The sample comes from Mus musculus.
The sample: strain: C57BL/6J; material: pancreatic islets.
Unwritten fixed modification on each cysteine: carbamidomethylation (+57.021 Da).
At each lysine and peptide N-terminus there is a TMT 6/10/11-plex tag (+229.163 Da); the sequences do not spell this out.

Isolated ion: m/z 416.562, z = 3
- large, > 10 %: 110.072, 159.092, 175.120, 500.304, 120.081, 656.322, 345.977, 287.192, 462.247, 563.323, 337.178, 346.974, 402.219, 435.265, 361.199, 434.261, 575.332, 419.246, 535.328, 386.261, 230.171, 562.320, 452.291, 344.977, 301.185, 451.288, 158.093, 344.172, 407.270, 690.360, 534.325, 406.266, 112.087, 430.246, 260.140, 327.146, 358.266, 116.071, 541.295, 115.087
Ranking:
1. GDRN(deam)LTWR	0.99
Share of listed intensity explained: 42%
Bond coverage: 7 of 7
From protein: N-acetylglucosamine-6-sulfatase (Gns, Q8BFR4)
Protein's organism: Mus musculus
Neutral mass: 1246.664 Da
Fragment ions:
* 159.092 = W immonium
* 175.120 = y1
* 656.322 = b4-NH3
* 287.192 = b1
* 462.247 = y3
* 337.178 = b4(2+)
* 402.219 = b2
* 361.199 = y2
* 575.332 = y4
* 230.171 = tag ion
* 158.093 = y1-NH3
* 344.172 = y2-NH3
* 690.360 = y5
* 112.087 = R-NH3 immonium
* 541.295 = b3-NH3